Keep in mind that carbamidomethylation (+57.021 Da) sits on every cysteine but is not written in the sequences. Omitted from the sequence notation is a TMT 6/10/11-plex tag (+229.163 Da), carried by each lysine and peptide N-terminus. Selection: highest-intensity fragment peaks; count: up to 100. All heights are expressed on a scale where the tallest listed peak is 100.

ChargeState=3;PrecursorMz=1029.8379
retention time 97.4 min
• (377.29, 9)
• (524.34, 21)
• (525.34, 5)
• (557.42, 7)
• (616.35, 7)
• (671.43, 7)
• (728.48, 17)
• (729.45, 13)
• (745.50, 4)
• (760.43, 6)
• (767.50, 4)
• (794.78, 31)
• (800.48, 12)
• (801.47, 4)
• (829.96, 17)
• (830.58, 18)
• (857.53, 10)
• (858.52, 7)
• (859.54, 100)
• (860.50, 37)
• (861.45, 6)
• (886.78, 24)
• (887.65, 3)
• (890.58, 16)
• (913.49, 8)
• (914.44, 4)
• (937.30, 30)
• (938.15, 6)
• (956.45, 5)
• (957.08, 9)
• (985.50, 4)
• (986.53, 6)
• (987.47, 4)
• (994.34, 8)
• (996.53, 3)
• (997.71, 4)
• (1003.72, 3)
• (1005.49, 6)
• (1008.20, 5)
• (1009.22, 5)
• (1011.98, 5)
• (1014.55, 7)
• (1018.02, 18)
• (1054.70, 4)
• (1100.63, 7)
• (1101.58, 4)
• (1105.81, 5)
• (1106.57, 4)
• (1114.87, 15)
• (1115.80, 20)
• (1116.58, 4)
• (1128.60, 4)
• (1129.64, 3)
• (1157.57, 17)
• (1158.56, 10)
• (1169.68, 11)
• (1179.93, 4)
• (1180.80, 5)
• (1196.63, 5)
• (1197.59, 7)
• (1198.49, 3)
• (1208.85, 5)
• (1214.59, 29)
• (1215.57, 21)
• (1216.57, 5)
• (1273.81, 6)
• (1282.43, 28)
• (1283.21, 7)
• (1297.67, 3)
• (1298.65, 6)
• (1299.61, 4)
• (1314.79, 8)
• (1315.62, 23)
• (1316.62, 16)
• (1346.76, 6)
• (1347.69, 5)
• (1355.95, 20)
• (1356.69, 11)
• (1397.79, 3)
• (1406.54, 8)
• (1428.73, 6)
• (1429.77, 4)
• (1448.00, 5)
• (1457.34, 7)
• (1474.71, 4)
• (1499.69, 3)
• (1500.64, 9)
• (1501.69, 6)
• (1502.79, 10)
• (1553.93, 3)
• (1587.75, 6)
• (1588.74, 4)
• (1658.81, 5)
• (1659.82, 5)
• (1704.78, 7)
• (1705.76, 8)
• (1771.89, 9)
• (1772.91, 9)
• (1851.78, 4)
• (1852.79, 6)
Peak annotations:
377.29	y3 +TTR
524.34	y4 +F
728.48	y6 +GF
857.53	y7 +E
986.53	y8 +E
1157.57	y10 +GN
1214.59	y11 +G
1315.62	y12 +T
1428.73	y13 +I
1499.69	y14 +A
1114.87	y21^2+
760.43	b6
859.54	b7 +V
1128.60	b10 +PGD
1474.71	b13 +SMQ
1587.75	b14 +L
794.78	b14^2+
1658.81	b15 +A
829.96	b15^2+
1771.89	b16 +I
886.78	b16^2+
937.30	b17^2+ +T
1115.80	b21^2+
1282.43	b24^2+ +EGF
1355.95	b25^2+ +F
1406.54	b26^2+ +T
1196.63	y11-H2O
1297.67	y12-H2O
1298.65	y12-NH3
525.34	y4 M+1
858.52	y7 M+1
860.50	b7 M+1
987.47	y8 M+1
1129.64	b10 M+1
1158.56	y10 M+1
1299.61	y12-NH3 M+1
1316.62	y12 M+1
1429.77	y13 M+1
1588.74	b14 M+1
1659.82	b15 M+1
1772.91	b16 M+1
Best match: MGPSSAVPGDSMQLAITGGNEEGFFTTR as its M+1 isotope
Confidence in the match: medium, 65%
Next best: MGPSSAVPGDSMQ[Deamidated]LAITGGNEEGFFTTR (very low, 5%)
Either deamidation, or the instrument picked a heavier isotope.

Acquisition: The sample under study is from Homo sapiens. Experimental condition: material: formalin-fixed paraffin-embedded tumour tissue; clinical group: soft tissue sarcoma; mixed: 10 sarcoma patient samples plus pooled reference; fraction: high-pH fraction 04. Digestion: trypsin. Precursors were fragmented using CID; instrument: Orbitrap Fusion Lumos. Fragment masses are of low resolution, good to about 0.5 m/z.